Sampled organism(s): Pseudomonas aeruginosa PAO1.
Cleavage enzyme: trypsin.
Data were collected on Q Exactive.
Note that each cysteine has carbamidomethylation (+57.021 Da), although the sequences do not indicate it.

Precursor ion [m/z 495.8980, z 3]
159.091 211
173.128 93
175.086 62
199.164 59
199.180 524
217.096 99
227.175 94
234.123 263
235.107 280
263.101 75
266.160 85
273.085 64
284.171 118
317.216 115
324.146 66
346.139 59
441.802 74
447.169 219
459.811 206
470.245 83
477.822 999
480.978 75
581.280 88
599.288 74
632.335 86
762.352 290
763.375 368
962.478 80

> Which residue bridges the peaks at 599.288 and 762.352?
A difference of 163.064 is observed; it matches tyrosine (Y), residue mass 163.063.

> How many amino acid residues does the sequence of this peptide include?
The peptide has 11 residues.

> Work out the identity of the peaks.
y2: 284.171
y3: 470.245
y4: 599.288
y5: 762.352
y7: 962.478
y2-H2O: 266.160
y4-H2O: 581.280
a2: 234.123
imm W: 159.091

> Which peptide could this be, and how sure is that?
#1 NFDFTVYEWHK	very high

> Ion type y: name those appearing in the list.
y2, y3, y4, y5 and y7.

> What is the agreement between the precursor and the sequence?
Theoretical m/z 495.8981; mass error -0.2 ppm.

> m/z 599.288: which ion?
The peak at m/z 599.288 comes from y4, that is, the last 4 residues (EWHK), charge 1+.